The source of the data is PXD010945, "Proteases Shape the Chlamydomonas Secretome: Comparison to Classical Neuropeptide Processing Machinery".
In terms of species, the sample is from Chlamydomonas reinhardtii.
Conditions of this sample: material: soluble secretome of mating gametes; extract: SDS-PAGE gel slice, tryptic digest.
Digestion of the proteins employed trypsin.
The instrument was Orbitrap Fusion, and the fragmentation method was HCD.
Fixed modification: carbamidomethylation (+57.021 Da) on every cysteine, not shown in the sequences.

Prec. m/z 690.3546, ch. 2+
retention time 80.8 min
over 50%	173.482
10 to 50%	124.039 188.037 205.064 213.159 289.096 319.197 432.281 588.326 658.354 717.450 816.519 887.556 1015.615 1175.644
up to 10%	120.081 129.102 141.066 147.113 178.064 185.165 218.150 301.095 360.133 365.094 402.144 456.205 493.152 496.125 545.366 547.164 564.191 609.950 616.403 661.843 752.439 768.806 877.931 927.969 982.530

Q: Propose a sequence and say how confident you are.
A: GM[+15.9949]CQAVTALLTAK 0.99

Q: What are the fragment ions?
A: 129.102 is y1-H2O, 141.066 is b2-CH4SO, 147.113 is y1, 205.064 is b2, 218.150 is y2, 289.096 is int. CQ, 301.095 is b3-CH4SO, 319.197 is y3, 360.133 is int. CQA, 365.094 is b3, 432.281 is y4, 493.152 is b4, 545.366 is y5, 547.164 is b5-NH3, 564.191 is b5, 588.326 is y11++, 616.403 is y6, 658.354 is prec-CH4SO++, 661.843 is y12++, 717.450 is y7, 816.519 is y8, 887.556 is y9, 1015.615 is y10, 1175.644 is y11